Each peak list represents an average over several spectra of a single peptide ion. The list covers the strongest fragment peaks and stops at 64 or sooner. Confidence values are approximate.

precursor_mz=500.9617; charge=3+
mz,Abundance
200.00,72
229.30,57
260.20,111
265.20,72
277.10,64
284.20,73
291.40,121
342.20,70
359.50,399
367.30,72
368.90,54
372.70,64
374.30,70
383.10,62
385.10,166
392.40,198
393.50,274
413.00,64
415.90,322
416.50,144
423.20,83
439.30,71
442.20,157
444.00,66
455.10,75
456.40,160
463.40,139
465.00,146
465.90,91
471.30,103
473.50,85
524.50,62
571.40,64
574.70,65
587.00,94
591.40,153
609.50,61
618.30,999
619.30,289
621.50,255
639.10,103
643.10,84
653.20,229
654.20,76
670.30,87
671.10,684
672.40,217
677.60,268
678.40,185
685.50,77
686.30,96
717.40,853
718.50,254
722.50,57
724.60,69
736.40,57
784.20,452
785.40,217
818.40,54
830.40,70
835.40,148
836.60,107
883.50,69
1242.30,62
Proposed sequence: VELESLLVMNIIK (prob. 99%)
Molecular formula: C68H121N15O20S
Backbone bonds with an ion: 7 of 12
Taxon: Schizosaccharomyces pombe
Order not shown by the fragments: V1-L3, S5-L6, M9-I11
Peak assignments: {"260.20": "y2", "342.20": "b3", "359.50": "y6(2+)", "415.90": "y7(2+)", "442.20": "b8(2+)", "471.30": "b4", "571.40": "y10-H2O(2+)", "618.30": "y5", "619.30": "y5+i", "621.50": "b11(2+)", "653.20": "b6-H2O", "654.20": "b6-H2O+i", "671.10": "b6", "677.60": "b12(2+)", "717.40": "y6", "718.50": "y6+i", "784.20": "b7", "830.40": "y7", "883.50": "b8"}

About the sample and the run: The sample analysed here came from Schizosaccharomyces pombe. Precursors were fragmented using CID. Fragment masses are of low resolution, good to about 0.5 m/z.